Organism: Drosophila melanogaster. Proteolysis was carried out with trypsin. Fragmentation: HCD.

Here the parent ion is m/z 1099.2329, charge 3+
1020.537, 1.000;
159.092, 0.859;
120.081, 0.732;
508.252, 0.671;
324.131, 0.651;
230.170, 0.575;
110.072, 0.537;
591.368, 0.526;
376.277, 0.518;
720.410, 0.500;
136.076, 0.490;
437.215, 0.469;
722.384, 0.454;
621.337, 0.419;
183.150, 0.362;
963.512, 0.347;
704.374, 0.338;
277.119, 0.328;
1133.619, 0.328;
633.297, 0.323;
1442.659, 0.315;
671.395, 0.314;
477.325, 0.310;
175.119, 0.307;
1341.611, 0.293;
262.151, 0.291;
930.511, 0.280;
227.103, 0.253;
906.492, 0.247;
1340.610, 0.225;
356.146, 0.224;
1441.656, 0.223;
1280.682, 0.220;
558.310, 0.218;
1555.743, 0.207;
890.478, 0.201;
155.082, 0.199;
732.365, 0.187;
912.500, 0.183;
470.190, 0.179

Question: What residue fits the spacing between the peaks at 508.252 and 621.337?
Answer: Gap 113.085: leucine or isoleucine (L/I), residue mass 113.084.

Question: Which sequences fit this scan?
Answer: {"DAHLALTPAPEENGPIFEIFLGGWENTK[TMT6plex]": "99%"}

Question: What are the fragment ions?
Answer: 110.072 is H immonium, 120.081 is F immonium, 155.082 is int GP, 159.092 is W immonium, 227.103 is int PE, 230.170 is whole tag, 277.119 is int FE, 324.131 is b3, 356.146 is int PEE, 376.277 is y1, 437.215 is b4, 470.190 is int PEEN, 477.325 is y2, 508.252 is b5, 558.310 is y8-H2O²⁺, 591.368 is y3, 621.337 is b6, 704.374 is b7-H2O, 720.410 is y4, 722.384 is b7, 890.478 is b9, 906.492 is y5, 963.512 is y6, 1020.537 is y7, 1133.619 is y8, 1280.682 is y9

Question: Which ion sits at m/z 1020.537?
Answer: The identity of the m/z 1020.537 peak is y7: the last 7 residues (GGWENTK), charge 1+.